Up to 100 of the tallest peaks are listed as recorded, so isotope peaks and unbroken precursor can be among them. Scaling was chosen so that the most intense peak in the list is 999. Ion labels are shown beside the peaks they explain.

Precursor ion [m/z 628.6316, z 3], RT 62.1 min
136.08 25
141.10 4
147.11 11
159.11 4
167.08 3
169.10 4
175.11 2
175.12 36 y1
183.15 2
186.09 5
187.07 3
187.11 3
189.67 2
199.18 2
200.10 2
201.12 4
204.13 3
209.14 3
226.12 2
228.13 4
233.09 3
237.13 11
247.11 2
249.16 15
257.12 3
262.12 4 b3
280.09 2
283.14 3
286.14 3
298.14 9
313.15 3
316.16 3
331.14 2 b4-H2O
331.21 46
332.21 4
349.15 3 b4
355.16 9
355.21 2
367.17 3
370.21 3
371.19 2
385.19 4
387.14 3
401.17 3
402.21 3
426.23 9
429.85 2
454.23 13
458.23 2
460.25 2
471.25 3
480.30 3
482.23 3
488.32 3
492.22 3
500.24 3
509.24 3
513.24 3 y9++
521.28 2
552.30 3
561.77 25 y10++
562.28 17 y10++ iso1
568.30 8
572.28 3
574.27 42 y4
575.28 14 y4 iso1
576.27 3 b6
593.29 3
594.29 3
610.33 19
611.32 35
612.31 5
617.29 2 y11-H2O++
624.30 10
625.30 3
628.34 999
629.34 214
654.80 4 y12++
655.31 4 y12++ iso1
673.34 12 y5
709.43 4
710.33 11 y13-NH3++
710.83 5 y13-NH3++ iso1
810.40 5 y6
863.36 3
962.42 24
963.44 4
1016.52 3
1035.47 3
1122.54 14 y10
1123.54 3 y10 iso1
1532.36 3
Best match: GGFSVQGEPSGAHVPC[+71.0371]QR
Estimated confidence: leaning, 70%

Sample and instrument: Material from Mus musculus was analysed. Sample conditions: strain: Pkd1 flox/flox; Pax8rtTA; TetOCre; material: primary kidney cell culture; extract: anti-Anks3 immunoprecipitate, 75 kDa gel band. The sample was digested using trypsin. The measurements were made on Q Exactive Plus.